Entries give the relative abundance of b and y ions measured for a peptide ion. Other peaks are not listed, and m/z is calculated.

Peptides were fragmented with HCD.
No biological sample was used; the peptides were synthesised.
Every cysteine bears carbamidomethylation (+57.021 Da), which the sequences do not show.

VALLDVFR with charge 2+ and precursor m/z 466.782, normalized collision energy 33
[171.113,66.1] b(2); [175.119,24.0] y(1)
[284.197,14.3] b(3); [322.187,11.3] y(2)
[325.187,4.0] y(5)++; [421.256,56.1] y(3)
[536.283,77.9] y(4); [649.367,91.5] y(5)
[762.451,100.0] y(6); [833.488,66.4] y(7)

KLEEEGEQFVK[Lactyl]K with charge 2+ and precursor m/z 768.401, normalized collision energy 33
[147.113,25.3] y(1); [242.186,13.0] b(2)
[347.229,100.0] y(2); [371.229,11.8] b(3)
[408.193,2.1] b(7)++; [446.297,24.6] y(3)
[472.222,2.1] b(8)++; [500.271,5.4] b(4)
[545.756,3.5] b(9)++; [593.366,19.2] y(4)
[629.314,10.1] b(5); [686.336,4.4] b(6)
[721.424,12.6] y(5); [815.378,12.8] b(7)
[850.467,4.3] y(6); [907.488,33.5] y(7)
[943.437,29.7] b(8); [1036.531,23.6] y(8)
[1090.505,37.3] b(9); [1165.573,26.3] y(9)
[1189.573,48.7] b(10); [1294.616,57.1] y(10)
[1389.690,14.4] b(11); [1407.700,34.5] y(11)

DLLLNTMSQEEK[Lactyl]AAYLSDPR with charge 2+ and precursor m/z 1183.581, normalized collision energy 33
[175.119,14.0] y(1); [229.118,19.0] b(2)
[272.172,100.0] y(2); [342.202,11.6] b(3)
[455.286,2.2] b(4); [474.231,1.6] y(4)
[587.315,3.4] y(5); [670.377,2.2] b(6)
[750.378,4.0] y(6); [821.415,5.0] y(7)
[892.452,5.1] y(8); [1092.568,3.5] y(9)
[1221.611,2.8] y(10); [1350.654,2.2] y(11)
[1478.712,1.6] y(12); [1565.744,5.9] y(13)
[1696.785,2.8] y(14); [1911.875,2.3] y(16)

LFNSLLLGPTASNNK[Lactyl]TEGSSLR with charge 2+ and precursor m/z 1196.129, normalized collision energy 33
[175.119,9.0] y(1); [261.160,12.5] b(2)
[375.203,11.2] b(3); [375.235,4.3] y(3)
[462.235,13.0] b(4); [519.289,19.6] y(5)
[575.319,7.3] b(5); [648.331,4.6] y(6)
[749.379,10.7] y(7); [795.890,4.7] y(15)++
[949.495,5.3] y(8); [1063.538,4.8] y(9)
[1177.581,4.7] y(10); [1264.613,19.0] y(11)
[1335.650,11.5] y(12); [1533.750,49.6] y(14)
[1590.772,100.0] y(15); [1703.856,34.1] y(16)
[1816.940,11.4] y(17)

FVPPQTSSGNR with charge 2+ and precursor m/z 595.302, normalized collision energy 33
[175.119,4.2] y(1); [247.144,3.1] b(2)
[346.183,0.7] y(3); [375.180,1.4] y(7)++
[423.707,23.2] y(8)++; [433.215,1.3] y(4)
[472.233,100.0] y(9)++; [520.247,2.3] y(5)
[621.295,8.3] y(6); [749.354,7.2] y(7)
[846.406,15.8] y(8); [943.459,16.7] y(9)

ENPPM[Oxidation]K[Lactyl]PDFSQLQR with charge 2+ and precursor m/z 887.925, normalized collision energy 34
[175.119,42.5] y(1); [244.093,16.2] b(2)
[303.178,5.0] y(2); [544.320,4.8] y(4)
[595.812,5.8] y(9)++; [631.352,7.2] y(5)
[717.856,21.2] y(11)++; [766.382,80.2] y(12)++
[778.421,22.7] y(6); [893.448,7.5] y(7)
[990.500,100.0] y(8); [1190.616,20.7] y(9)
[1434.705,10.0] y(11)

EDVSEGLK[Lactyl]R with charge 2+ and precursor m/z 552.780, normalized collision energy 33
[175.119,35.1] y(1); [245.077,38.7] b(2)
[273.174,5.1] y(4)++; [344.145,3.1] b(3)
[375.235,10.5] y(2); [381.211,2.8] y(6)++
[488.319,5.8] y(3); [545.341,77.7] y(4)
[674.383,35.1] y(5); [761.415,100.0] y(6)
[860.484,22.1] y(7); [975.511,7.0] y(8)

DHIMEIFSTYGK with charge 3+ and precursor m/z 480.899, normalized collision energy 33
[147.113,14.4] y(1); [204.134,45.1] y(2)
[234.626,0.8] y(4)++; [253.093,89.6] b(2)
[278.142,0.9] y(5)++; [351.676,2.5] y(6)++
[366.177,91.0] b(3); [367.198,42.3] y(3)
[468.245,26.8] y(4); [497.218,37.7] b(4)
[538.260,1.1] y(9)++; [555.277,74.1] y(5)
[626.260,100.0] b(5); [702.346,38.6] y(6)
[739.344,24.8] b(6); [815.430,2.1] y(7)

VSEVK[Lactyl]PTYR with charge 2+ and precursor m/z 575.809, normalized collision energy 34
[175.119,7.7] y(1); [187.108,9.9] b(2)
[268.645,1.4] y(4)++; [308.171,0.9] b(5)++
[316.150,14.6] b(3); [338.182,3.1] y(2)
[368.703,5.8] y(5)++; [415.219,2.8] b(4)
[418.237,2.6] y(6)++; [439.230,2.4] y(3)
[526.275,0.7] y(8)++; [536.283,100.0] y(4)
[615.335,1.0] b(5); [736.399,45.9] y(5)
[813.435,0.2] b(7); [835.467,37.2] y(6)
[964.510,40.5] y(7); [1051.542,32.7] y(8)

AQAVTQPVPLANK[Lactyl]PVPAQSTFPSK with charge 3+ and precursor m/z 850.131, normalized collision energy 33
[147.113,19.8] y(1); [200.103,53.0] b(2)
[234.145,7.2] y(2); [271.140,51.2] b(3)
[331.198,29.4] y(3); [370.208,17.3] b(4)
[471.256,11.9] b(5); [478.266,14.4] y(4)
[481.751,17.8] y(9)++; [579.314,15.5] y(5)
[599.315,11.7] b(6); [666.346,11.9] y(6)
[736.891,14.0] y(13)++; [794.404,11.4] y(7)
[795.436,11.8] b(8); [842.475,42.3] b(16)++
[865.441,9.2] y(8); [877.478,5.7] y(16)++
[877.994,5.2] b(17)++; [962.494,86.4] y(9)
[1005.573,4.3] b(10); [1061.563,5.1] y(10)
[1076.610,4.7] b(11); [1158.615,100.0] y(11)
[1190.653,6.6] b(12); [1753.948,5.0] y(16)